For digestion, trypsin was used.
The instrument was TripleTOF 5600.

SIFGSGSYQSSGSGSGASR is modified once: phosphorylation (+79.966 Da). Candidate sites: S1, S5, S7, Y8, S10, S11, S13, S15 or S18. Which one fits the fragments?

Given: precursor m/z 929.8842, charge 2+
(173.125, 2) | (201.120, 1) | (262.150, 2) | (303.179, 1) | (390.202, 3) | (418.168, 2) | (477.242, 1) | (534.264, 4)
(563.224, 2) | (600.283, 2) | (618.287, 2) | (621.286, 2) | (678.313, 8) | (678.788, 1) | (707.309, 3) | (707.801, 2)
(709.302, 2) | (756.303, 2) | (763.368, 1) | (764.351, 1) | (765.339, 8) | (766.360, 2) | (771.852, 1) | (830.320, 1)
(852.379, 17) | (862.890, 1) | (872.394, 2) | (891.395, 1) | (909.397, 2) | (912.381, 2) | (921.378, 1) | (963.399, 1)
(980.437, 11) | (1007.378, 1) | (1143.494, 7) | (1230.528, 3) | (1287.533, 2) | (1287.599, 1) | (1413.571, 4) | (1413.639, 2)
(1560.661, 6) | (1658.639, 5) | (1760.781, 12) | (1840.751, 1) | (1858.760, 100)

S5 carries the modification: SIFGS[Phospho]GSYQSSGSGSGASR. Supporting ion data: y13 at 1230.528 and y14 at 1287.533. Fit: S5, not S7. A modification at S5 accounts for y12 at 1143.494, y13 at 1230.528 and y14 at 1287.533, whereas one at Y8 does not. The signal assigned to b2 at 201.120, y16²⁺ at 756.303 and y17 at 1658.639 is compatible with S5 and not with S1.

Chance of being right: 99%
Annotation:
a2 173.125
b2 201.120
y2 262.150
y4 390.202
y5 477.242
y6 534.264
b7-H3PO4 618.287
y7 621.286
y8 678.313
y15-H3PO4²⁺ 678.788
y16-H3PO4²⁺ 707.309
y16²⁺ 756.303
y9 765.339
y10 852.379
b9-H3PO4 909.397
p-NH3²⁺ 921.378
y11-NH3 963.399
y11 980.437
b9 1007.378
y12 1143.494
y13 1230.528
y14 1287.533
y16-H3PO4 1413.571
y17-H3PO4 1560.661
y17 1658.639
p 1858.760